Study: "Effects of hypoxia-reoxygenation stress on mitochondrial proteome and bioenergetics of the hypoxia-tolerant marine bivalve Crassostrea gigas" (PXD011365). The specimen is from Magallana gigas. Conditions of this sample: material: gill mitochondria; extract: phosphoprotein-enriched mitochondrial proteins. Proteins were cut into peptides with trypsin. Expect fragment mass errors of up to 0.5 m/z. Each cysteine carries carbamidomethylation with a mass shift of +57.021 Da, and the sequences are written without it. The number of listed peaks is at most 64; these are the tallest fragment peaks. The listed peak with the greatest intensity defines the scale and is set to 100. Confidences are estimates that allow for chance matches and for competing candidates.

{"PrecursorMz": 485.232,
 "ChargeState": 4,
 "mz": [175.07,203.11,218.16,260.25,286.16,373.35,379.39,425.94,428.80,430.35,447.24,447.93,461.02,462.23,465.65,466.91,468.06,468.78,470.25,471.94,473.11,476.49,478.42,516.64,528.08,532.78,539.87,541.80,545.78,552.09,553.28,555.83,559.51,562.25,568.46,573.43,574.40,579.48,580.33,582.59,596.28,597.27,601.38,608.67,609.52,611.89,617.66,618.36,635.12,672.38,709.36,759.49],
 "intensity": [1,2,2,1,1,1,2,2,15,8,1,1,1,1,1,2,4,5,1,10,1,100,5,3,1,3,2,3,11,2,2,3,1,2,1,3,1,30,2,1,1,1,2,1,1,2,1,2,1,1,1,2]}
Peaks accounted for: y16+++ at 579.48 | y8++ at 428.80 | y15+++ at 545.78 | y14+++ at 516.64 | b10++ at 541.80 | b10-H2O++ at 532.78
ID: DSTSSDKDFVVSVTHDAK
Confidence in the match: secure
Mods: none
Molecular formula: C81H128N22O33
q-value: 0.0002
Residues whose order the peaks leave open: D1-S2, S5-V10, V11-K18